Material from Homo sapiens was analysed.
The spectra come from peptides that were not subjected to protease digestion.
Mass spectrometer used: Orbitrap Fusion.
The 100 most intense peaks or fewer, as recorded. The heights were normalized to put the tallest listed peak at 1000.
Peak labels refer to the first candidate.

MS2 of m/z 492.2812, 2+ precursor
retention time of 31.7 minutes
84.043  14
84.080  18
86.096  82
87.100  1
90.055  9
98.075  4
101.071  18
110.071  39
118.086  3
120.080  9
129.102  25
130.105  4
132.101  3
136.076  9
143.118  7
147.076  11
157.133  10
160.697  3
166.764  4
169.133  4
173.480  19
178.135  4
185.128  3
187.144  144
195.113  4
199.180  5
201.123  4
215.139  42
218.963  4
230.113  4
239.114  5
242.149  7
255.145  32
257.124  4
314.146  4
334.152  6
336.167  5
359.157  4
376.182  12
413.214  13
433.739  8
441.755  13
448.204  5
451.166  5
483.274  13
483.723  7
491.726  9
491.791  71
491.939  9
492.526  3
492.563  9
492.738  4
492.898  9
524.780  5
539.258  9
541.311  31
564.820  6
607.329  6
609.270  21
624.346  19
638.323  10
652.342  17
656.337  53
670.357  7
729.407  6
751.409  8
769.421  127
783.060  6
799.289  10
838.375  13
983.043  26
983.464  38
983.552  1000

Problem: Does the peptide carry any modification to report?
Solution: Negative.

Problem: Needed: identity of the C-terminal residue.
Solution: It is valine (V).

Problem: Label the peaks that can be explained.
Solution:
118.086	y1 +V
255.145	y2 +H
413.214	y4 +GT
541.311	y5 +K
656.337	y6 +D
769.421	y7 +I
441.755	y8++ +L
215.139	b2 +TL
729.407	b7
433.739	b8++ +H
638.323	y6-H2O
751.409	y7-H2O
187.144	a2
483.274	prec-H2O++
983.552	prec
84.080	Imm-K-NH3
86.096	Imm-L/I
110.071	Imm-H
87.100	Imm-L/I isotope

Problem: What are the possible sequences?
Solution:
1) TLIDKGTHV, very high, 99%